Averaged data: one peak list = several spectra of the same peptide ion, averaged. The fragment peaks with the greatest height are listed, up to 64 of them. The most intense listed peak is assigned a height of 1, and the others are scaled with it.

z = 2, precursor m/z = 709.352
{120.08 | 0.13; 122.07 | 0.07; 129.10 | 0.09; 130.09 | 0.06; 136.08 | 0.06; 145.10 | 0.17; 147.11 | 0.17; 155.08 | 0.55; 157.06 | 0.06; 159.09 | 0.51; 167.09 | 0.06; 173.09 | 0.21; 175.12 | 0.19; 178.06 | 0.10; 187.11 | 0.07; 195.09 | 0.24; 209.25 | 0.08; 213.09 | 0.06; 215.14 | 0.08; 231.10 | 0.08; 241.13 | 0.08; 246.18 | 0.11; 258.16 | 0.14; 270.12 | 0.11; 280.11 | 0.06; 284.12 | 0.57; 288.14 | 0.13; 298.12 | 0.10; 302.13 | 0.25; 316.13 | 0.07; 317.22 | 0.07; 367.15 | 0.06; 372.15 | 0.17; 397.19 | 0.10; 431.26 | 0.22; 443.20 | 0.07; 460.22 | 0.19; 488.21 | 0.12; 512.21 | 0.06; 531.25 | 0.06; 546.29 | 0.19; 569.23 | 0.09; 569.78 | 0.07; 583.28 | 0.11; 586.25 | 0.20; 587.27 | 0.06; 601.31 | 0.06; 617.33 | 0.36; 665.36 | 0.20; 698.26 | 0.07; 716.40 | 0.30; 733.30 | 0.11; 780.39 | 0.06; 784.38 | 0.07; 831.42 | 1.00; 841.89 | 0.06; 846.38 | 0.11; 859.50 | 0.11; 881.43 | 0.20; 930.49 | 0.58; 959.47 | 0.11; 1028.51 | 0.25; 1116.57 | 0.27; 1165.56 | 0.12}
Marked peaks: 129.10 (y1-H2O), 130.09 (y1-NH3), 145.10 (a2), 147.11 (y1), 155.08 (b2-H2O), 159.09 (immonium W), 173.09 (b2), 213.09 (internal TE-H2O), 231.10 (internal TE), 246.18 (y2), 284.12 (b3-H2O), 288.14 (internal EW-CO), 298.12 (internal EW-H2O), 302.13 (b3), 316.13 (internal EW), 317.22 (y3), 372.15 (internal ADNA), 431.26 (y4), 460.22 (a4), 488.21 (b4), 546.29 (y5), 617.33 (y6), 716.40 (y7), 831.42 (y8), 930.49 (y9), 1116.57 (y10)
Potential peptides:
* ATEWVDVADNAVK (0.99)
Formula: C62H96N16O22
Theoretical neutral mass: 1416.6885 Da
Residues the ladder does not order: A1-T2

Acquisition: The sample comes from Escherichia coli. Fragmentation was carried out by HCD.